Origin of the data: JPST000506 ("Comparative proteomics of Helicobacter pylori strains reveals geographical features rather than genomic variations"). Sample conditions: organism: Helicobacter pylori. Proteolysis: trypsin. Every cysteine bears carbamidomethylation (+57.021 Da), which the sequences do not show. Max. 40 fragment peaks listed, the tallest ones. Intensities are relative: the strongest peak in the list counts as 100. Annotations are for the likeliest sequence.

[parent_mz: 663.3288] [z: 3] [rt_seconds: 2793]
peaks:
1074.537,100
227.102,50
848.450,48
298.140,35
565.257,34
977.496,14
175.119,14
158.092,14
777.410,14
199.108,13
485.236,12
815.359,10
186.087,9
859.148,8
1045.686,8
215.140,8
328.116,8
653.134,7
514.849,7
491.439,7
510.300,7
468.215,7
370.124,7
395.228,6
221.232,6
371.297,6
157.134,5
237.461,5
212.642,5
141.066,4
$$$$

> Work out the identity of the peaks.
m/z 175.119: y1
m/z 565.257: y4
m/z 777.410: y6
m/z 848.450: y7
m/z 977.496: y8
m/z 1074.537: y9
m/z 485.236: b4
m/z 815.359: b7
m/z 158.092: y1-NH3
m/z 468.215: b4-NH3
m/z 199.108: internal PE-CO
m/z 227.102: internal PE
m/z 298.140: internal PEA

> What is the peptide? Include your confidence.
QVEQICGVPEALVCVMR [0.99]

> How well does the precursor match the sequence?
-2.2 ppm, based on a calculated m/z of 663.3303.

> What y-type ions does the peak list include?
y1, y4, y6, y7, y8 and y9.